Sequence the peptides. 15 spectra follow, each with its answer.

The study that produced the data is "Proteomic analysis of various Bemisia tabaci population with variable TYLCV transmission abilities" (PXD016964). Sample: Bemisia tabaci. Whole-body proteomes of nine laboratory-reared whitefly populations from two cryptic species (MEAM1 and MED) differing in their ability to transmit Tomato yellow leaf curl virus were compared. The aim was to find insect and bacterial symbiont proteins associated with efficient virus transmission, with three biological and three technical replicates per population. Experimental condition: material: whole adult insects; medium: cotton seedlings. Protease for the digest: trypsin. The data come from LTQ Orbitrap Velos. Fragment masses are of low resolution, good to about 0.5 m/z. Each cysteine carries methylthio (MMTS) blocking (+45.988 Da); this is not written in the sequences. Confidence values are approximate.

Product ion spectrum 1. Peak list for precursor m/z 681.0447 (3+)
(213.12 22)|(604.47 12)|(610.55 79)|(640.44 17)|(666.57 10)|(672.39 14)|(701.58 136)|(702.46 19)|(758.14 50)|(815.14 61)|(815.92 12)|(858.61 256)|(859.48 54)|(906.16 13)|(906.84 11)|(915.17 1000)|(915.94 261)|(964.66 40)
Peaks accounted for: b2 at 213.12, y16+++ at 610.55, b6 at 640.44, y12++ at 701.58, y13++ at 758.14, y14++ at 815.14, y15++ at 858.61, y16++ at 915.17, y17++ at 964.66
Leading candidate: IVISNIPEESNNKETLLK (high)
Matched intensity: 80%; Source protein: RRM domain-containing protein (BEMITA_LOCUS11264, A0A9P0F7E3); Order taken from the database: P7-K18

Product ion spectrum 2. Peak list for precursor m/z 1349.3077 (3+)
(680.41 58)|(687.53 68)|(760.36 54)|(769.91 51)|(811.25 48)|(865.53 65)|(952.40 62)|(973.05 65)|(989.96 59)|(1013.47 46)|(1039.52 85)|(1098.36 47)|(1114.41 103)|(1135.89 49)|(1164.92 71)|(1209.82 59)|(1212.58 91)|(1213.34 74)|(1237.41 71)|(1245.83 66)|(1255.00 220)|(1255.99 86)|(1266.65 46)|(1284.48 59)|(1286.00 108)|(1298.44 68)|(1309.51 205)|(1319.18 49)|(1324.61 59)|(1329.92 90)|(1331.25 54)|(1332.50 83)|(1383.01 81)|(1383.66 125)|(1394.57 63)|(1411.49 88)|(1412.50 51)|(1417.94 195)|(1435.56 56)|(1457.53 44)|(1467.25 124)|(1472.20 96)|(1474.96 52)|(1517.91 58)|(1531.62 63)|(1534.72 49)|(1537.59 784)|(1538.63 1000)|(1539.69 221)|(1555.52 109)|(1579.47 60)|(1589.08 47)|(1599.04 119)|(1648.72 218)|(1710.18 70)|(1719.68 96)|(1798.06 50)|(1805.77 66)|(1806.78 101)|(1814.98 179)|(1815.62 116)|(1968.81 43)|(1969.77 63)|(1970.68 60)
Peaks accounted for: y9 at 1013.47, y20++ at 1039.52, y10 at 1114.41, b11 at 1212.58, b24++ at 1255.00, y25-NH3++ or y25-H2O++ at 1309.51, a13 at 1383.66, b13-NH3 at 1394.57, b13 at 1411.49, b13 13C at 1412.50, y27++ at 1417.94, b28-H2O++ at 1457.53, y28++ at 1467.25, y14 at 1537.59, b15-NH3 at 1538.63, b15-NH3 13C at 1539.69, b15 at 1555.52, b30++ at 1599.04, b31++ at 1648.72, y34++ at 1814.98, b18 at 1968.81, b18 13C at 1969.77
Leading candidate: NFGVPNNEIQVAQGSYSYTGPDGIPVQVTYVADEGGFR (high)
Matched intensity: 60%; Source protein: Cuticular protein (BEMITA_LOCUS6318, A0A9P0F3F1); Order taken from the database: N1-V4, P5-Q10, A12-Q13, G14-S15, Y16-Y18, T19-I24, P25-V28, A32-R38

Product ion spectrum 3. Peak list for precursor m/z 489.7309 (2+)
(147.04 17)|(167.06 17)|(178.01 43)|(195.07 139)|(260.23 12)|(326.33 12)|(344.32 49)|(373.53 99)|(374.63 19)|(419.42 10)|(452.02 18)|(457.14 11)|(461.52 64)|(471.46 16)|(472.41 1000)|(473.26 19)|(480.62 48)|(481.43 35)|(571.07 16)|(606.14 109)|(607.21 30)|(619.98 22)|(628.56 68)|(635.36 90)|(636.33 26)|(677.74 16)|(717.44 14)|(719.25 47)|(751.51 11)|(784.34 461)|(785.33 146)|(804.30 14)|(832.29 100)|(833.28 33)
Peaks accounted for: b2-NH3 at 178.01, b2 at 195.07, y2 at 260.23, precursor-H2O++ at 480.62, b5 at 606.14, b5 13C at 607.21, y5 at 635.36, y5 13C at 636.33, b6 at 719.25, y6 at 784.34, y6 13C at 785.33, b7 at 832.29, b7 13C at 833.28
Leading candidate: GHCFDLLK (very high)
Matched intensity: 45%; Source protein: Malic enzyme (BEMITA_LOCUS8305, A0A9P0C904); Order taken from the database: G1-H2, F4-D5

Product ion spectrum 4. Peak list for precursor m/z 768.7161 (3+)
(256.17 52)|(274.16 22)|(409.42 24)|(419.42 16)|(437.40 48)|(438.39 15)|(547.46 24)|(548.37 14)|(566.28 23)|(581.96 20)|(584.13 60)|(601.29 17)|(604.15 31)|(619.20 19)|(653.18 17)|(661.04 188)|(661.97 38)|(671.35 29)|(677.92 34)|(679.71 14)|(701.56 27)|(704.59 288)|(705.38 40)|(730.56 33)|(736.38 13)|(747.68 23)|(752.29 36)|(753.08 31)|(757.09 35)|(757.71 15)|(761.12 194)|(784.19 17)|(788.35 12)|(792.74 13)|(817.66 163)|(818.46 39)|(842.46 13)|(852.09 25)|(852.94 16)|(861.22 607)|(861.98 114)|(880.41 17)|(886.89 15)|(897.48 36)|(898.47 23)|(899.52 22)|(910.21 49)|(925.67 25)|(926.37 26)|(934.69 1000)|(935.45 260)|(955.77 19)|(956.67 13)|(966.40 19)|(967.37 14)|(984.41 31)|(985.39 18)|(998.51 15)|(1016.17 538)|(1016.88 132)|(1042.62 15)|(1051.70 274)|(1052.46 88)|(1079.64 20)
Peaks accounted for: b3-H2O at 256.17, b3 at 274.16, b4 at 437.40, b4 13C at 438.39, y8++ at 547.46, b5-H2O at 566.28, b5 at 584.13, y9++ at 604.15, y10++ at 661.04, b6 at 671.35, y11++ at 704.59, y12++ at 761.12, y13++ at 817.66, y14++ at 861.22, b8 at 897.48, b8 13C at 898.47, y15++ at 934.69, b9 at 984.41, b9 13C at 985.39, y16++ at 1016.17, y17++ at 1051.70
Leading candidate: DSAYFSLLSNIHNIQQYYK (very high)
Matched intensity: 71%; Order taken from the database: D1-S2, H12-K19

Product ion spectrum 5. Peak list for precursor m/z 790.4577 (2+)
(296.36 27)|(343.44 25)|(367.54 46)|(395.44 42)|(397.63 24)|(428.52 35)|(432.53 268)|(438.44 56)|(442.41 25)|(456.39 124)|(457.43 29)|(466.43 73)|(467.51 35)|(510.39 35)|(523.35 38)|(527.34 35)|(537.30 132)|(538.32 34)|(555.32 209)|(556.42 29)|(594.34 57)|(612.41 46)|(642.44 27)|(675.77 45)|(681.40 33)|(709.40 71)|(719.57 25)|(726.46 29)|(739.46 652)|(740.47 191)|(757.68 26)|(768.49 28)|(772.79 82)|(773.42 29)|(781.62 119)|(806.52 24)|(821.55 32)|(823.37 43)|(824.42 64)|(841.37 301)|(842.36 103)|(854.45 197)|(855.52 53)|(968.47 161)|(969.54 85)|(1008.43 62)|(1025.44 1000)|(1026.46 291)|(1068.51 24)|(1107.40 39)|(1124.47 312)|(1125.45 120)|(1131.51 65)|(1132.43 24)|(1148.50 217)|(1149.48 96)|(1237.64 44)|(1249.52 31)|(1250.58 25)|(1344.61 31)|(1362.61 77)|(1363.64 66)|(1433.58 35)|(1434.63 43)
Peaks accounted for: b5 at 456.39, b5 13C at 457.43, b6-H2O at 537.30, b6-H2O 13C at 538.32, b6 at 555.32, b6 13C at 556.42, b7-H2O at 594.34, b7 at 612.41, y6 at 642.44, b8-NH3 at 709.40, y14++ at 719.57, b8 at 726.46, y7 at 739.46, y7 13C at 740.47, precursor-H2O++ at 781.62, b9-H2O at 823.37, b9-NH3 at 824.42, b9 at 841.37, b9 13C at 842.36, y8 at 854.45, y8 13C at 855.52, y9 at 968.47, y9 13C at 969.54, y10-NH3 at 1008.43, y10 at 1025.44, y10 13C at 1026.46, y11 at 1124.47, y11 13C at 1125.45, b12-NH3 at 1131.51, b12-NH3 13C at 1132.43, b12 at 1148.50, b12 13C at 1149.48, y12 at 1237.64, b13 at 1249.52, b13 13C at 1250.58, b14-H2O at 1344.61, b14 at 1362.61, b14 13C at 1363.64, b15 at 1433.58
Leading candidate: AASLLVGNDPPITLAK (very high)
Matched intensity: 82%; Source protein: Protein disulfide-isomerase (BEMITA_LOCUS10188, A0A9P0F4F9); Order taken from the database: S3-L4, P11-I12

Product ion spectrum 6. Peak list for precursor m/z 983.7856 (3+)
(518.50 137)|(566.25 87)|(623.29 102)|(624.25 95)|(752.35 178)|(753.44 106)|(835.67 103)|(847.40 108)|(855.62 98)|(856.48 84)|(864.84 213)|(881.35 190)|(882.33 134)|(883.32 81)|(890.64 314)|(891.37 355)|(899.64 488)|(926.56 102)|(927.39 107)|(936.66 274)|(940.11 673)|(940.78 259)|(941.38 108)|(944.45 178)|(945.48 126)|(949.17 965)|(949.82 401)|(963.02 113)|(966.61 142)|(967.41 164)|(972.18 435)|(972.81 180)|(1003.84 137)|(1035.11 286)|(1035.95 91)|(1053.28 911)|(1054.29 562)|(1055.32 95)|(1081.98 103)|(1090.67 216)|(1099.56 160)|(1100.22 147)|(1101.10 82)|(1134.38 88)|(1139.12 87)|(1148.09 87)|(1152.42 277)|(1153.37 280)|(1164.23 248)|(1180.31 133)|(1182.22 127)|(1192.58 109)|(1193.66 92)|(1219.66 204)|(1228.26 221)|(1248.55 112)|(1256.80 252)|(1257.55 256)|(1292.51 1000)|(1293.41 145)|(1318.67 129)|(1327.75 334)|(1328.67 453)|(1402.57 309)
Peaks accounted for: y6 at 566.25, y7 at 623.29, y8 at 752.35, y8 13C at 753.44, b16++ at 835.67, y9 at 881.35, y9 13C at 882.33, b18-H2O++ at 890.64, b18++ at 899.64, b19-H2O++ at 940.11, b19++ at 949.17, b21++ at 1035.11, y11 at 1053.28, y11 13C at 1054.29, b22++ at 1099.56, y12 at 1152.42, b23++ at 1164.23, y24++ at 1182.22, b24++ at 1192.58, b25++ at 1228.26, b26++ at 1256.80, b27++ at 1292.51, b28++ at 1327.75, b29++ at 1402.57
Leading candidate: SVDITASPPKEATEENGAVATEEGAGAACK (high)
Matched intensity: 55%; Source protein: Uncharacterized protein (BEMITA_LOCUS14304, A0A9P0CFS5); Order taken from the database: S1-A6, S7-N16, G17-A18, A20-T21

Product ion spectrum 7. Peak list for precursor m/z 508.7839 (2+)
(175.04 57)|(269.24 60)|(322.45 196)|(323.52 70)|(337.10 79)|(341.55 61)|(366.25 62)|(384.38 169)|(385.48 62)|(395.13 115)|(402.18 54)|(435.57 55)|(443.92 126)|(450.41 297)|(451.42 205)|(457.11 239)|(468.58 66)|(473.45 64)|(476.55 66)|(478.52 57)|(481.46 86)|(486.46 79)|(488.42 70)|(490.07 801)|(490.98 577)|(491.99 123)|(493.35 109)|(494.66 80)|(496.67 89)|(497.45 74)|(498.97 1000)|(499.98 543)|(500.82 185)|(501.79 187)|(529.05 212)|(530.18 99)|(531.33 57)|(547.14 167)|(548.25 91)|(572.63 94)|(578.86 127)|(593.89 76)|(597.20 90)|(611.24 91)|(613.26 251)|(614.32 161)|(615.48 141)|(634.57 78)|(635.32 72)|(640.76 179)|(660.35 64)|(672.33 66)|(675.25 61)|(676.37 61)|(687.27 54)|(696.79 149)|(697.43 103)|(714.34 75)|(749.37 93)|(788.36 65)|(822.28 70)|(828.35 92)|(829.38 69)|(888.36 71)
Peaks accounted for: y4-H2O at 384.38, a5 at 488.42, b7 at 672.33
Leading candidate: EGDTIVGVVK (high)
Matched intensity: 3%; Source protein: Chitinase-like protein (A0A8K1P6M2); Order taken from the database: E1-G7, V8-K10

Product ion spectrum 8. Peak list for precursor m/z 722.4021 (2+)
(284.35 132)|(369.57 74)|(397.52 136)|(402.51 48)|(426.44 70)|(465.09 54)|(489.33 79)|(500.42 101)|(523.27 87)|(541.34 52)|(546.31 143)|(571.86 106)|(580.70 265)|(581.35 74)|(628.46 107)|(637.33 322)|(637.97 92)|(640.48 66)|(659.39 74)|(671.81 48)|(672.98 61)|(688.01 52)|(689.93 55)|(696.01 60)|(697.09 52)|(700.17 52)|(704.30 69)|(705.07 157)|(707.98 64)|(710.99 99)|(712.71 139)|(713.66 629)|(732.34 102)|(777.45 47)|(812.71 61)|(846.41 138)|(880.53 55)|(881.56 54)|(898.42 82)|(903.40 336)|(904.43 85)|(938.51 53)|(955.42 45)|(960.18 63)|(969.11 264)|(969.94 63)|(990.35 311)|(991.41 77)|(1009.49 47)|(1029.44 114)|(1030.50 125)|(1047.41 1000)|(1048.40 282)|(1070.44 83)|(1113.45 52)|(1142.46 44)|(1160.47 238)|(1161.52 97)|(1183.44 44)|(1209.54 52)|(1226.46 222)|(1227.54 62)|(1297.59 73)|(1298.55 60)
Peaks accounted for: b3 at 284.35, y5 at 489.33, b6-H2O at 523.27, b6 at 541.34, y6 at 546.31, y12-H2O++ at 571.86, y12++ at 580.70, y13-H2O++ at 628.46, y13++ at 637.33, y14++ at 672.98, precursor-H2O++ at 713.66, y7 at 732.34, y8 at 846.41, b9-H2O at 880.53, b9 at 898.42, y9 at 903.40, y9 13C at 904.43, b10-NH3 at 938.51, b10 at 955.42, y10 at 990.35, y10 13C at 991.41, y11-H2O at 1029.44, y11-NH3 at 1030.50, y11 at 1047.41, y11 13C at 1048.40, b12 at 1113.45, y12-H2O at 1142.46, y12 at 1160.47, y12 13C at 1161.52, b13-NH3 at 1209.54, b13 at 1226.46, b13 13C at 1227.54, b14 at 1297.59, b14 13C at 1298.55
Leading candidate: VAILGSGNWGSAIAK (very high)
Matched intensity: 71%; Source protein: Glycerol-3-phosphate dehydrogenase [NAD(+)] (A0A7S5HG16); Order taken from the database: S11-A12

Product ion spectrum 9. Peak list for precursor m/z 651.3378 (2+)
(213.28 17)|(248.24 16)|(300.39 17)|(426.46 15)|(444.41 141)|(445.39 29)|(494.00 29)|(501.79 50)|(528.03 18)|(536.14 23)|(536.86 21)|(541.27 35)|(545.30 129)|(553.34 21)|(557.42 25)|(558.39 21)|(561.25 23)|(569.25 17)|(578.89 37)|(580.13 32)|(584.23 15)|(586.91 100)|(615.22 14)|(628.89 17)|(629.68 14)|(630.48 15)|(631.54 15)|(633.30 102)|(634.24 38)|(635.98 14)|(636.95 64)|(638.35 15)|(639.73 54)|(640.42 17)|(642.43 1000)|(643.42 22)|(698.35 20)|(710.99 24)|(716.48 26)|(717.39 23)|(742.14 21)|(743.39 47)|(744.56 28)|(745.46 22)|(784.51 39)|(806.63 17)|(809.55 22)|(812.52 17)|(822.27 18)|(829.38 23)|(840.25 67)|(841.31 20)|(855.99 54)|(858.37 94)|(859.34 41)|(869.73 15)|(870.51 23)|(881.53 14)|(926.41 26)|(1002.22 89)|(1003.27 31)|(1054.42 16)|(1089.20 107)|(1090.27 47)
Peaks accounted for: y4 or b4 at 444.41, y8++ at 494.00, b5-H2O at 541.27, y5 at 557.42, y10++ at 586.91, precursor-H2O++ at 642.43, y6 at 743.39, y6 13C at 744.56, y7 or b7 at 858.37
Leading candidate: EGEKDWIPVTK (very high)
Matched intensity: 46%; Source protein: Small ribosomal subunit protein uS5 (BEMITA_LOCUS6042, A0A7S5LJZ4); Order taken from the database: G2-E3, K4-D5, I7-K11

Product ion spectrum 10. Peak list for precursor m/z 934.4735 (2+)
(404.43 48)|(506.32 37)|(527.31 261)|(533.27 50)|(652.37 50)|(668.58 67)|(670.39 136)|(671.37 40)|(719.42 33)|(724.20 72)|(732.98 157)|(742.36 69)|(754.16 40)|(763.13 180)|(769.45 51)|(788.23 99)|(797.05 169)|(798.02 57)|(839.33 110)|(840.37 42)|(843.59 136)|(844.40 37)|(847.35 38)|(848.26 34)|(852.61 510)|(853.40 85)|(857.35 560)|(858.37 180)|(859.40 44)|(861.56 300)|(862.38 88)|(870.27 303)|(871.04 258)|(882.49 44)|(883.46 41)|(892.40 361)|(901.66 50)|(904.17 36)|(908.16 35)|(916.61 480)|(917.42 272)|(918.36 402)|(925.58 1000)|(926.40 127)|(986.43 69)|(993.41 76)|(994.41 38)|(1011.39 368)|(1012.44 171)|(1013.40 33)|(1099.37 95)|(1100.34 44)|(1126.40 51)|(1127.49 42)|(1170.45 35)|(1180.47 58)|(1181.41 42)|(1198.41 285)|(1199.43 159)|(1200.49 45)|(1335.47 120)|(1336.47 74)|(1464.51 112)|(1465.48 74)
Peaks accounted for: y8++ at 506.32, y4 at 533.27, y5 at 670.39, y5 13C at 671.37, b6-H2O at 724.20, b12++ at 732.98, b6 at 742.36, y12++ at 763.13, b13++ at 797.05, b7-H2O at 839.33, b7 at 857.35, b7 13C at 858.37, y14++ at 870.27, y7 at 882.49, precursor-H2O++ at 925.58, b8 at 986.43, y8-H2O at 993.41, y8 at 1011.39, y8 13C at 1012.44, b9 at 1099.37, b9 13C at 1100.34, y9 at 1126.40, y9 13C at 1127.49, a10 at 1170.45, b10-H2O at 1180.47, b10 at 1198.41, b10 13C at 1199.43, b11 at 1335.47, b11 13C at 1336.47, b12 at 1464.51, b12 13C at 1465.48
Leading candidate: EVDRLEDELVHEKEK (very high)
Matched intensity: 54%; Source protein: Tropomyosin (BEMITA_LOCUS3840, A0A9P0A5J6); Order taken from the database: V2-D3, R4-E6, E14-K15

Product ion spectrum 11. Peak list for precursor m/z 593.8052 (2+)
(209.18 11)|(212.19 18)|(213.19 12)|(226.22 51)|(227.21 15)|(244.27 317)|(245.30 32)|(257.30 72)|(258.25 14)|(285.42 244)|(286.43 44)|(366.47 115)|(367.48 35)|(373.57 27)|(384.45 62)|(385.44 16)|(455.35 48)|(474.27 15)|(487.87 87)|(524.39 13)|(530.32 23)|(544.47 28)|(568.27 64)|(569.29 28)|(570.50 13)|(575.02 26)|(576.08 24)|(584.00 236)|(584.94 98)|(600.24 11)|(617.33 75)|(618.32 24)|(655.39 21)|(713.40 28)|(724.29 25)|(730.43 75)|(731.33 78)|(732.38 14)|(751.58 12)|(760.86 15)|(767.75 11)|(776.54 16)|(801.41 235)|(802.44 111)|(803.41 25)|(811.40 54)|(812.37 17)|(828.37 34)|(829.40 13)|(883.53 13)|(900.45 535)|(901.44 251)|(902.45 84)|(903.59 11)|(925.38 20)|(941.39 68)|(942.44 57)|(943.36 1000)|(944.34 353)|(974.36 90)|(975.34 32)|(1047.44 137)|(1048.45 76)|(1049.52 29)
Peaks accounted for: y2-H2O at 226.22, y2 at 244.27, y5-H2O++ at 285.42, y8++ at 487.87, y9++ at 544.47, b6 at 713.40, y6 at 724.29, y7 at 811.40, y7 13C at 812.37, b7 at 828.37, b7 13C at 829.40, b8 at 943.36, b8 13C at 944.34, y8 at 974.36, y8 13C at 975.34
Leading candidate: VLYSHLDDPK (high)
Matched intensity: 44%; Order taken from the database: H5-L6, P9-K10

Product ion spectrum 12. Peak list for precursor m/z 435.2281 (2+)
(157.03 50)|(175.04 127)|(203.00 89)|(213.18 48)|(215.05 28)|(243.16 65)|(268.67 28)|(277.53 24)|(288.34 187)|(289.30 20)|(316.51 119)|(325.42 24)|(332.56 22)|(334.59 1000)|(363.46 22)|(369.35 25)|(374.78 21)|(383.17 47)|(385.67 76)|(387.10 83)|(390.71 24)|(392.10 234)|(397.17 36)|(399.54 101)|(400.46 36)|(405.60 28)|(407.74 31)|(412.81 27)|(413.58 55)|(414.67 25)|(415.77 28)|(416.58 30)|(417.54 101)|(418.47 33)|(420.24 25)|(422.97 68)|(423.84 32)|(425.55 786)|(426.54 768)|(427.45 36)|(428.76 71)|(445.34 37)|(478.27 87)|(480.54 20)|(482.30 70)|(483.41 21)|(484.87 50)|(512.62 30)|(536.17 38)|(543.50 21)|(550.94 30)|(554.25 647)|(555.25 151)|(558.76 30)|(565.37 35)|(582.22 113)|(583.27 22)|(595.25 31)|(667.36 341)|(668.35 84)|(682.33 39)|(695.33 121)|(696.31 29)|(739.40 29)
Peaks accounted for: a2 or y1 at 175.04, b2 at 203.00, y5++ at 334.59, y4 at 554.25, y4 13C at 555.25, b5 at 582.22, b5 13C at 583.27, y5 at 667.36, y5 13C at 668.35, b6 at 695.33, b6 13C at 696.31
Leading candidate: SDLEHLR (very high)
Matched intensity: 40%; Source protein: Prohormone-4 (BEMITA_LOCUS7421, A0A9P0C9U8); Order taken from the database: S1-D2, E4-H5

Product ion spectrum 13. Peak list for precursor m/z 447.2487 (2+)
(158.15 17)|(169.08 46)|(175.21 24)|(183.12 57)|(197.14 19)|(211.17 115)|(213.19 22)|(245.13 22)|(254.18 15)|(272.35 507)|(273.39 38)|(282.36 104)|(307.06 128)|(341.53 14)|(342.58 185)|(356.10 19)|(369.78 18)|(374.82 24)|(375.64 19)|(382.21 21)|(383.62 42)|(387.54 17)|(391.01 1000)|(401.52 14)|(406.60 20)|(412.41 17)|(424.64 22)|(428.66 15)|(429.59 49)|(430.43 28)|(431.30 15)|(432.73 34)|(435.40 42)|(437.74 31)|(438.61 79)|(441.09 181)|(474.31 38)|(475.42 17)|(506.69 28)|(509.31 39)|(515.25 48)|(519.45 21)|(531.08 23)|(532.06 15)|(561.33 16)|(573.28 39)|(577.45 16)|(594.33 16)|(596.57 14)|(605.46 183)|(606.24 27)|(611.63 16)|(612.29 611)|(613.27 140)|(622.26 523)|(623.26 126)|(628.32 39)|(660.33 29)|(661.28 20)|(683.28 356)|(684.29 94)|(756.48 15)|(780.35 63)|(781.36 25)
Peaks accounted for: y1 at 175.21, a2 at 183.12, b2 at 211.17, y2 at 272.35, b3 at 282.36, y5++ at 307.06, y6++ at 342.58, y7++ at 391.01, y4 at 515.25, y5 at 612.29, y5 13C at 613.27, b6 at 622.26, b6 13C at 623.26, y6 at 683.28, y6 13C at 684.29, y7 at 780.35, y7 13C at 781.36
Leading candidate: LPAPNEPR (high)
Matched intensity: 73%; Source protein: Alpha-1,4 glucan phosphorylase (BEMITA_LOCUS5822, A0A7S5LJY3); Order taken from the database: N5-E6

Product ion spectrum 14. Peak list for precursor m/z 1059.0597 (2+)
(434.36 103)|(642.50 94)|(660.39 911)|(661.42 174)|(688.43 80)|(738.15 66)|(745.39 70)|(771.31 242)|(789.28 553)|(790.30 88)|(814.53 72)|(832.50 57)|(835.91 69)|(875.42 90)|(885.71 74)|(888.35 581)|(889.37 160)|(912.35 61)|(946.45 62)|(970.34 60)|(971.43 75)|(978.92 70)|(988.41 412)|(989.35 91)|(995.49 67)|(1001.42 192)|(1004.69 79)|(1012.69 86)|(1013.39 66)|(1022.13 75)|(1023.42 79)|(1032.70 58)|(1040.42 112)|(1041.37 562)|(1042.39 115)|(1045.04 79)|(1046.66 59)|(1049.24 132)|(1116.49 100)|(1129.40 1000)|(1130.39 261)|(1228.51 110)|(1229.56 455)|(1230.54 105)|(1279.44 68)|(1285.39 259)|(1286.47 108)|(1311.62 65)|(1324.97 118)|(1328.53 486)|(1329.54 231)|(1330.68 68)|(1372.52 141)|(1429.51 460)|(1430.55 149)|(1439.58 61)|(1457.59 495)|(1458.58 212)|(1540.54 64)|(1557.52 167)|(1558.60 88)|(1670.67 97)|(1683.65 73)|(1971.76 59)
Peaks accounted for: y4 at 434.36, y6 at 660.39, y6 13C at 661.42, b6 at 688.43, b7 at 745.39, y7-H2O at 771.31, y7 at 789.28, y7 13C at 790.30, b8-H2O at 814.53, b8 at 832.50, y17++ at 835.91, y8 at 888.35, b10-H2O at 970.34, b10-NH3 at 971.43, b10 at 988.41, b10 13C at 989.35, y9 at 1001.42, y10-H2O at 1040.42, b11-H2O or y10-NH3 at 1041.37, b12 at 1116.49, y11 at 1129.40, y11 13C at 1130.39, y12 at 1228.51, b13 at 1229.56, b13 13C at 1230.54, y13 at 1285.39, y13 13C at 1286.47, b14-NH3 at 1311.62, b14 at 1328.53, b14 13C at 1329.54, y14 at 1372.52, y15 at 1429.51, y15 13C at 1430.55, b15-H2O at 1439.58, b15 at 1457.59, b15 13C at 1458.58, y16-NH3 at 1540.54, y16 at 1557.52, y16 13C at 1558.60, y17 at 1670.67, b17 at 1683.65
Leading candidate: IAYVLQGSGVAGIVEPESAEK (very high)
Matched intensity: 84%; Source protein: 11S globulin seed storage protein 2-like protein (BEMITA_LOCUS11087, A0A7S5HFX6); Order taken from the database: I1-V4, A11-G12, P16-E17, S18-K21

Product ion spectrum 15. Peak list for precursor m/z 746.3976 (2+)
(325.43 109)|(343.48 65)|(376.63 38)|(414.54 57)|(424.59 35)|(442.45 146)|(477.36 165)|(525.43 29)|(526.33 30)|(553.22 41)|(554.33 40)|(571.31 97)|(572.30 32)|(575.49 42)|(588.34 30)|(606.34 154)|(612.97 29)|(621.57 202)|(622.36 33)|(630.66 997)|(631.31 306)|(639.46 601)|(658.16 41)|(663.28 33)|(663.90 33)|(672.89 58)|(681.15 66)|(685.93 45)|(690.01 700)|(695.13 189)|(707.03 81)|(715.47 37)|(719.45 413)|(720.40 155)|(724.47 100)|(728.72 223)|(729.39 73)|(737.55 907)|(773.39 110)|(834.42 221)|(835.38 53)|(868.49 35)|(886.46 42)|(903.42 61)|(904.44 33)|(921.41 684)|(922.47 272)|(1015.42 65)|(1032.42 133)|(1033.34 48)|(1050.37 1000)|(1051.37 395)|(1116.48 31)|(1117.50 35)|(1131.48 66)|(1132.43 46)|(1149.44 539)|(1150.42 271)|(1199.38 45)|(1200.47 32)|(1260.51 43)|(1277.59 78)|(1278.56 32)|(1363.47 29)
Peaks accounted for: b4 at 442.45, y4 at 477.36, b5-H2O at 553.22, b5 at 571.31, b5 13C at 572.30, y10++ at 575.49, y5-H2O at 588.34, y5 at 606.34, y11++ at 639.46, y12++ at 690.01, y6 at 719.45, y6 13C at 720.40, precursor-H2O++ at 737.55, b7 at 773.39, y7 at 834.42, y7 13C at 835.38, b8-H2O at 868.49, b8 at 886.46, y8-H2O at 903.42, y8 at 921.41, y8 13C at 922.47, b9 at 1015.42, y9 at 1050.37, y9 13C at 1051.37, b10 at 1116.48, y10 at 1149.44, y10 13C at 1150.42, y11 at 1277.59, y11 13C at 1278.56
Leading candidate: LTQVESDLETTKK (very high)
Matched intensity: 68%; Order taken from the database: T11-K13